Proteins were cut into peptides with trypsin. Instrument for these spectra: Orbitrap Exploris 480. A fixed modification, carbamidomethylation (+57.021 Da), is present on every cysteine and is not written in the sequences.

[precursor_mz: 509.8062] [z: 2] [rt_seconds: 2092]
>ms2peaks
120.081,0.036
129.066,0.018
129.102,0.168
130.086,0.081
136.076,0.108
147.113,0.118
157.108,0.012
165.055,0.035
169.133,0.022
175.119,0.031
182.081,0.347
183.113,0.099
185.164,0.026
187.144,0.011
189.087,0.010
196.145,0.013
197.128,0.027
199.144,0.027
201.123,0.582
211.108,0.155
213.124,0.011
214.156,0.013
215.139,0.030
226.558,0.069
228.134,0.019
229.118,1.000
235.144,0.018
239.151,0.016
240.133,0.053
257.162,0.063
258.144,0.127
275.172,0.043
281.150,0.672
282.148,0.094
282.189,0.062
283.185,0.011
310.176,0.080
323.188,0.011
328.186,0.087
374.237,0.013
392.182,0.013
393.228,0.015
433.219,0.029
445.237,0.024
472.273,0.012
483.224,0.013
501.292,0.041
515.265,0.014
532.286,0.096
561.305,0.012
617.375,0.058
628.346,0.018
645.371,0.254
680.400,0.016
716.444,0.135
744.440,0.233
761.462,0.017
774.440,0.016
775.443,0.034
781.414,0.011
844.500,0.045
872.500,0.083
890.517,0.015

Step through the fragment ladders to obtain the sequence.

Precursor (2+) at m/z 509.8062: neutral mass 1017.598 Da.

Reading from the C-terminal end, the y series starts at water plus a proton (19.018):
y1 147.113: +128.095 = K
y2 275.172: +128.059 = Q
y3 374.237: +99.065 = V
How far from the last y ion to MH+? 644.37 = an unassigned stretch

b series, N-terminal end first, starting from the mass of a proton (1.007):
b ion 433.219: +432.212 = an unassigned stretch
b ion 532.286: +99.067 = V
b ion 645.371: +113.085 = L/I
b ion 744.440: +99.069 = V
b ion 872.500: +128.060 = Q
MH+ - H2O - last b ion: 128.09 = K

From these steps alone: {432.212}VLVQK. L = Leu or Ile.

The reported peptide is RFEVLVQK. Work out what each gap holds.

RFE accounts for the 432.212 gap (calc. 432.212).
Its calculated mass is 1017.597 Da, and the precursor gives 1017.598.

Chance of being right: 0.98
Peak labels: Imm-F (120.081); y1-H2O (129.102); y1-NH3 (130.086); y1 (147.113); y2-H2O (257.162); y2-NH3 (258.144); y2 (275.172); b5++ (323.188); y3 (374.237); b3 (433.219); p-NH3++ (501.292); b4-NH3 (515.265); b4 (532.286); a5 (617.375); b5-NH3 (628.346); b5 (645.371); a6 (716.444); b6 (744.440); y7-H2O (844.500); b7 (872.500)